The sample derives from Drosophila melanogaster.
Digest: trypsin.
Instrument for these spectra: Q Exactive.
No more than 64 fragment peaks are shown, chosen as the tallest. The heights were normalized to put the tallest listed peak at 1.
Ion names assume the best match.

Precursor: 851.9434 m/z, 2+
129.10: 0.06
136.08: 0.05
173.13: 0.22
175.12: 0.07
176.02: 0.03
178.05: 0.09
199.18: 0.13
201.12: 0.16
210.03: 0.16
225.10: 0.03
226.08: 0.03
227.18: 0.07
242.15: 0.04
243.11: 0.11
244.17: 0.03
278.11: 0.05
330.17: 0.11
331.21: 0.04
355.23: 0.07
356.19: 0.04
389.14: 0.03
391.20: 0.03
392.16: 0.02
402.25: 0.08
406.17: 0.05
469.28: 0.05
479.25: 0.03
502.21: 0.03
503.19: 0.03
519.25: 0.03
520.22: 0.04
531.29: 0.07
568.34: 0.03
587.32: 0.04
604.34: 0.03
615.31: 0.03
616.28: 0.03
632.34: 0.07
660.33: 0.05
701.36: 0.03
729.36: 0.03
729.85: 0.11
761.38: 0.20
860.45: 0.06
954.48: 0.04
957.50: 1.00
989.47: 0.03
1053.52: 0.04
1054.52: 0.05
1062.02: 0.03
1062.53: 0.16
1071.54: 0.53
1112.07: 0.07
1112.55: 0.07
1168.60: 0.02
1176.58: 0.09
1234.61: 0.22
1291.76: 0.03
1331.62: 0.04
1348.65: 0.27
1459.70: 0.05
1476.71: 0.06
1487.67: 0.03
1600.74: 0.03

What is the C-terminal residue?
Arginine (R).

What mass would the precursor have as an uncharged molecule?
Take the m/z, subtract 1.00728, multiply what remains by 2, and you get 1701.872 Da.

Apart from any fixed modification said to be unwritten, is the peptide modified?
No, none to report.

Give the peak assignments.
{"y(1)+ +R": 175.12, "y(3)+ +GV": 331.21, "y(4)+ +A": 402.25, "y(5)+ +E": 531.29, "y(6)+ +E": 660.33, "y(7)+ +T": 761.38, "y(8)+ +V": 860.45, "y(9)+ +P": 957.50, "y(9)++": 479.25, "y(10)+ +N": 1071.54, "y(11)+ +Y": 1234.61, "y(12)+ +N": 1348.65, "y(13)+ +Q": 1476.71, "b(2)+ +LL": 227.18, "b(3)+ +Q": 355.23, "b(4)+ +N": 469.28, "b(5)+ +Y": 632.34, "y(10)-H2O+": 1053.52, "y(10)-NH3+": 1054.52, "y(12)-NH3+": 1331.62, "y(13)-H2O++": 729.85, "b(5)-NH3+": 615.31, "b(6)-NH3+": 729.36, "a(2)+": 199.18, "a(5)+": 604.34, "int(VT-CO)": 173.13, "int(VT)": 201.12, "int(LQ)": 242.15, "int(QN)": 243.11, "int(NY)": 278.11, "int(VTE)": 330.17, "int(LQN)": 356.19, "int(NYN)": 392.16, "int(QNY)": 406.17, "int(LQNY)": 519.25, "int(QNYN)": 520.22, "Imm-Y": 136.08}

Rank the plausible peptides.
LLQNYNPVTEEAGVR
How sure: 99%

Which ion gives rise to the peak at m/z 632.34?
For m/z 632.34, the assignment is b(5)+: the first 5 residues (LLQNY), charge 1+.

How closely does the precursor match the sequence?
The error is +2.1 ppm, given a calculated m/z of 851.9416.

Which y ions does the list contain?
y1, y3, y4, y5, y6, y7, y8, y9, y10, y11, y12 and y13.